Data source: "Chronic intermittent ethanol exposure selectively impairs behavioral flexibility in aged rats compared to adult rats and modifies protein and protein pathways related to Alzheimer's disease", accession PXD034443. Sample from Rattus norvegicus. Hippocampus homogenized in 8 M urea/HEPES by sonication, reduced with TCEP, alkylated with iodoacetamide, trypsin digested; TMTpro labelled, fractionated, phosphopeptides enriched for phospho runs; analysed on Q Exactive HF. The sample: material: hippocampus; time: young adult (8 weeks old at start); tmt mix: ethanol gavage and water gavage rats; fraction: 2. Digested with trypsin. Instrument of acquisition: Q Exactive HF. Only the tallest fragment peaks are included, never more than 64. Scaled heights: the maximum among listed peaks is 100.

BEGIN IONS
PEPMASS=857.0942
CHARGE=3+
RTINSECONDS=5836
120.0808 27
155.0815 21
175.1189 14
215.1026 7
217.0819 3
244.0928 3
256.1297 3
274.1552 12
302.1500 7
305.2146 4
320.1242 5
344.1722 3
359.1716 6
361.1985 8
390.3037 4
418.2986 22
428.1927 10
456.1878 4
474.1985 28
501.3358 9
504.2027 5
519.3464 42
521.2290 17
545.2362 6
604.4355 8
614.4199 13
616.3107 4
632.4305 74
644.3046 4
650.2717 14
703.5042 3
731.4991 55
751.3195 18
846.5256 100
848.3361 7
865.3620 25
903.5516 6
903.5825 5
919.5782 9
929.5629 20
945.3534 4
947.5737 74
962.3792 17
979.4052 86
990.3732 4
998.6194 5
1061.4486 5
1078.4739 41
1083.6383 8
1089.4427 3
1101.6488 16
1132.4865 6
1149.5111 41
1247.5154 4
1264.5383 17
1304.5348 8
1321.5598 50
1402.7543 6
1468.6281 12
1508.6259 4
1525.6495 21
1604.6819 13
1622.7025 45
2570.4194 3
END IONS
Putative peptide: (+304.21)-LTIVDTPGFGDAVNNTEC(+57.02)WR (high)
Modified residues: a TMTpro tag on the N-terminus and carbamidomethylation on C18
Elemental formula: C106[13C]7H174N28[15N]2O36S
Calculated monoisotopic mass: 2568.2603 Da
Backbone bonds with an ion: 19 of 19
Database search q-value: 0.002
Organism: Rattus norvegicus
Measured neutral mass: 2568.261 Da
Annotated peaks: [(846.53, "b5"), (979.41, "y7"), (947.57, "b6"), (632.43, "b3"), (731.50, "b4"), (1321.56, "y11"), (1622.70, "y14"), (519.35, "b2"), (1149.51, "y9"), (1078.47, "y8"), (474.20, "int PGFGD"), (120.08, "Imm-F"), (865.36, "y6"), (418.30, "b1"), (155.08, "int PG"), (1525.65, "y13"), (929.56, "b6-H2O"), (751.32, "y5"), (1264.54, "y10"), (962.38, "y7-NH3"), (521.23, "y3"), (1101.65, "b8"), (175.12, "y1"), (650.27, "y4"), (1604.68, "y14-H2O"), (614.42, "b3-H2O"), (1468.63, "y12"), (919.58, "a6"), (501.34, "b2-H2O"), (604.44, "a3"), (1304.53, "y11-NH3"), (361.20, "y2"), (1083.64, "b8-H2O"), (848.34, "y6-NH3"), (215.10, "int VD"), (302.15, "int PGF"), (359.17, "int PGFG"), (1402.75, "b11-H2O"), (545.24, "int PGFGDA"), (1132.49, "y9-NH3"), (320.12, "int FGD"), (1061.45, "y8-NH3"), (504.20, "y3-NH3"), (390.30, "a1"), (1508.63, "y13-NH3"), (1247.52, "y10-NH3"), (305.21, "cleaved tag"), (703.50, "a4"), (344.17, "y2-NH3"), (244.09, "int GDA"), (217.08, "int DT"), (256.13, "int TPG")]